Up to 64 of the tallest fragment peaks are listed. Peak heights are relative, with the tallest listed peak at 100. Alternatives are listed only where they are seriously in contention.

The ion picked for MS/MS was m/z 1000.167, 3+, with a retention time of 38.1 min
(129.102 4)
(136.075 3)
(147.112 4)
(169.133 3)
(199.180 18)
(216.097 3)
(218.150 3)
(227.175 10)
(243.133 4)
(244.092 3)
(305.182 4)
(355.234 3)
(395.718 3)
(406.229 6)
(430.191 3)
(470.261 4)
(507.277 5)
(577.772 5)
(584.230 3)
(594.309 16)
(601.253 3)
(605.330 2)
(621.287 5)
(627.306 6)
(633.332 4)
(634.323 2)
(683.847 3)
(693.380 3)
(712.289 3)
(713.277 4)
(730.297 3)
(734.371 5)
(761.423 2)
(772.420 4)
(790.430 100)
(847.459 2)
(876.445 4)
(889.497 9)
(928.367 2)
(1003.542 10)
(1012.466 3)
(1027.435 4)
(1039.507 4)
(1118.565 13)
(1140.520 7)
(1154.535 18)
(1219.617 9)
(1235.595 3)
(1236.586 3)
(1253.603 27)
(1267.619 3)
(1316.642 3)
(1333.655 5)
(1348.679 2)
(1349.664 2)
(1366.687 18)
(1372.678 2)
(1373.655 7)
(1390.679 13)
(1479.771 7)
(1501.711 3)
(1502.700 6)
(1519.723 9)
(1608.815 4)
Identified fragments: 790.430 -> y8; 1253.603 -> b10; 1366.687 -> b11; 1154.535 -> b9; 199.180 -> a2; 594.309 -> y6; 1118.565 -> y11; 1390.679 -> y14; 1003.542 -> y10; 227.175 -> b2; 1519.723 -> y15; 889.497 -> y9; 1219.617 -> y12; 1479.771 -> b12; 1373.655 -> y14-NH3; 1502.700 -> y15-NH3; 406.229 -> y4; 627.306 -> b10 2+; 577.772 -> b9 2+; 507.277 -> y5; 1333.655 -> y13; 305.182 -> y3; 772.420 -> y8-H2O; 876.445 -> b7; 1039.507 -> b8; 129.102 -> y1-H2O; 147.112 -> y1; 470.261 -> b4; 243.133 -> int(IE); 1608.815 -> b13; 355.234 -> b3; 136.075 -> Imm-Y; 244.092 -> int(QD); 1501.711 -> y15-H2O; 1236.586 -> b10-NH3; 683.847 -> b11 2+; 218.150 -> y2; 1235.595 -> b10-H2O; 395.718 -> y8 2+; 1316.642 -> y13-NH3; 216.097 -> int(NT); 693.380 -> y7; 430.191 -> int(TDNV); 1348.679 -> b11-H2O; 1372.678 -> y14-H2O; 1349.664 -> b11-NH3; 761.423 -> b6
Best match: IIQDYKDYDVLIEGNTDNVPVSTTSAK
P(correct): 0.99
Calculated mass: 2997.4819 Da
Bond coverage: 24 of 26
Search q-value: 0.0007
Order not fixed by the main ion series: Y5-K6

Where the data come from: The peptides result from digestion with trypsin. Spectra were recorded on Q Exactive HF using HCD fragmentation.